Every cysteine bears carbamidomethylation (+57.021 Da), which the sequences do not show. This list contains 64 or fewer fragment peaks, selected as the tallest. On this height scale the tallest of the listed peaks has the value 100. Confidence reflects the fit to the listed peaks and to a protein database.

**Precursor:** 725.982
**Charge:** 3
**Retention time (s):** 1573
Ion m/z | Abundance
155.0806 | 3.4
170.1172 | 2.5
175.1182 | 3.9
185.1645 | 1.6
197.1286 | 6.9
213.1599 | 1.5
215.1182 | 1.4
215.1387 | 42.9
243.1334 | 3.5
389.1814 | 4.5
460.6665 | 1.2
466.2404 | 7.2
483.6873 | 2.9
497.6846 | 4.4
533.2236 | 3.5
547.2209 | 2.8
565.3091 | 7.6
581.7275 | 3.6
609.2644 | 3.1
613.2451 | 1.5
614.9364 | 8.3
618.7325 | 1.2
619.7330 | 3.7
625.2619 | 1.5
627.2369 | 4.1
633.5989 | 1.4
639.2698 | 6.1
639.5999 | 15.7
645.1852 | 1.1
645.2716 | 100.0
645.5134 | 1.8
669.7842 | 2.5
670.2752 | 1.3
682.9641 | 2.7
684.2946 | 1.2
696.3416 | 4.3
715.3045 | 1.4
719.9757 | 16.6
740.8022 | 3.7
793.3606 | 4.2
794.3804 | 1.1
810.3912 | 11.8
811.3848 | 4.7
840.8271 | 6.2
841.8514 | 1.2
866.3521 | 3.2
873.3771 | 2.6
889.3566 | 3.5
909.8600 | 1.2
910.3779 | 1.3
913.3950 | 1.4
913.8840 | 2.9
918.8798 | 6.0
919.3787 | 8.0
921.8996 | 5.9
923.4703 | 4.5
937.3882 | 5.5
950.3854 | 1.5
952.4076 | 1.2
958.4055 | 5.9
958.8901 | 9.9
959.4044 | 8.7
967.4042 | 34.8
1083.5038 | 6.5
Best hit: EIPGVCENGVCINMVGSFR plus a calcium ion in place of two protons (+37.947 Da), site not determined, very likely, 90%
Source protein: Fibrillin-1 (FBN1, P35555); Taxon: Homo sapiens; Neutral mass: 2174.924 Da
Fragment matches: 155.0806: int PG, 175.1182: y1, 215.1387: a2, 243.1334: b2, 466.2404: y4, 565.3091: y5, 645.2716: y17(3+), 682.9641: y18(3+), 696.3416: y6, 719.9757: precursor-H2O(3+), 793.3606: y7-NH3, 810.3912: y7, 840.8271: y14(2+), 909.8600: y16-H2O(2+), 918.8798: y16(2+), 919.3787: y16(2+) iso1, 923.4703: y8, 958.4055: y17-H2O(2+), 958.8901: y17-NH3(2+), 967.4042: y17(2+), 1083.5038: y9

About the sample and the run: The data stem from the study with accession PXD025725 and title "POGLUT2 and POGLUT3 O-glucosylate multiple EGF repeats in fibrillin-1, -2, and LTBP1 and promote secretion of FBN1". Biological source: Homo sapiens. Sample details: strain: HEK293T; material: recombinant protein purified from conditioned medium; genotype: POGLUT2 and POGLUT3 double knockout; protein: FBN1 C-terminal fragment. The protein sample was treated with trypsin for digestion. Acquired on Q Exactive with HCD.